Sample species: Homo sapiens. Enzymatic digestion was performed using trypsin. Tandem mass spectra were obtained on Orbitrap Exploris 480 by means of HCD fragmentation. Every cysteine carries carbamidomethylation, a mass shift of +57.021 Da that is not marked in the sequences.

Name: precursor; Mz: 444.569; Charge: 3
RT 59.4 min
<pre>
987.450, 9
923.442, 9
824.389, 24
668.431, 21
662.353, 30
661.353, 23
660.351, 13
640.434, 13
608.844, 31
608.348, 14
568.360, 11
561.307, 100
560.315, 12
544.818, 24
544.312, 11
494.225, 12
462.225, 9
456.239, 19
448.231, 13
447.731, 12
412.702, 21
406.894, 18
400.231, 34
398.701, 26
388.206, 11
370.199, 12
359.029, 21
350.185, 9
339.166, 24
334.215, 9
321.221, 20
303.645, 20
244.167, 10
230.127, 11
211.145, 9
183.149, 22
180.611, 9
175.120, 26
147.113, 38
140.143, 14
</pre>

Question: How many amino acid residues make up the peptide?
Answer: Residue count: 11.

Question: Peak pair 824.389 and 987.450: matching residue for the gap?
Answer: The peaks are 163.061 apart, matching tyrosine (Y) with residue mass 163.063.

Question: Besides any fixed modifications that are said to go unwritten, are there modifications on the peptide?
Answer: Yes. What should be reported: oxidation on M5.

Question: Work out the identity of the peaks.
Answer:
- y(1), 147.113
- b(7), 824.389
- b(6)²⁺, 339.166
- b(7)²⁺, 412.702
- b(5)²⁺, 303.645
- b(3)-H2O, 370.199
- b(8)²⁺, 494.225
- b(4)²⁺, 230.127
- b(3), 388.206
- b(8), 987.450

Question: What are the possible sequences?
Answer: HLHAM[Oxidation]AFYVVK
Confidence in the match: secure

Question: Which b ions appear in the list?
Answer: b3, b4, b5, b6, b7 and b8.

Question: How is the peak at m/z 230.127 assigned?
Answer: You are looking at b(4)²⁺ at m/z 230.127, which corresponds to the first 4 residues (HLHA), charge 2+.

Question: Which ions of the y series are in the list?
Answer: y1.